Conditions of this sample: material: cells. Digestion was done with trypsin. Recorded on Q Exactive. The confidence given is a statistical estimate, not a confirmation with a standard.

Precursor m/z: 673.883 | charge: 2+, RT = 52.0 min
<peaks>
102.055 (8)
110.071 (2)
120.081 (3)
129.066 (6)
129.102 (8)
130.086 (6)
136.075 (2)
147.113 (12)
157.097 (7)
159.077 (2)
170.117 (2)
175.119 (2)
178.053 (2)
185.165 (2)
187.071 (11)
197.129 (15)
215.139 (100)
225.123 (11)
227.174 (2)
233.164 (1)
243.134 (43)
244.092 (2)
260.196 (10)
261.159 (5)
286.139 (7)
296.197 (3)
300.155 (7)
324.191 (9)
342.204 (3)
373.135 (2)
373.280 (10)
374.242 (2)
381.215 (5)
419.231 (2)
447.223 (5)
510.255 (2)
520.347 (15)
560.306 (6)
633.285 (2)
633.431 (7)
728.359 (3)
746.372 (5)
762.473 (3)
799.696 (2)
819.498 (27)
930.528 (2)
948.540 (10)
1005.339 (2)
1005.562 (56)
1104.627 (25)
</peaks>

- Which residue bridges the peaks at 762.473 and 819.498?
  Difference 57.025, in line with glycine (G) (residue mass 57.021).

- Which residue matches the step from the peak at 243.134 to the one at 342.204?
  Delta = 99.070; match: valine (V) (residue mass 99.068).

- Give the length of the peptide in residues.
  A total of 12 residues.

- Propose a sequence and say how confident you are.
  EIVGEGELFLLK
Confidence in the match: 0.99
Competing matches: n/a

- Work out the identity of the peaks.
  - 215.139: a2
- 1005.562: y9
- 243.134: b2
- 819.498: y7
- 1104.627: y10
- 520.347: y4
- 147.113: y1
- 187.071: int. GE
- 225.123: b2-H2O
- 260.196: y2
- 373.280: y3
- 948.540: y8
- 324.191: b3-H2O
- 102.055: a1
- 129.102: y1-H2O
- 157.097: int. VG
- 633.431: y5
- 286.139: int. VGE
- 300.155: int. GEL
- 130.086: y1-NH3
- 447.223: int. GELF
- 261.159: int. LF
- 381.215: b4-H2O
- 762.473: y6
- 120.081: imm. F
- 342.204: b3
- 374.242: int. LFL
- 930.528: y8-H2O
- 159.077: int. GE-CO
- 510.255: b5-H2O
- 373.135: int. GEGE
- 244.092: int. GEG
- 227.174: int. LL
- 233.164: int. LF-CO

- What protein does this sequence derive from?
  LexA repressor (lexA, A0A9R0NUL1), residues 149 to 160.

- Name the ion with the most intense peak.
  Peak m/z 215.139 -> a2: the first 2 residues (EI), charge 1+, minus CO.

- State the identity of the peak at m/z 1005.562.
  Ion y9 is the peak at m/z 1005.562: the last 9 residues (GEGELFLLK), charge 1+.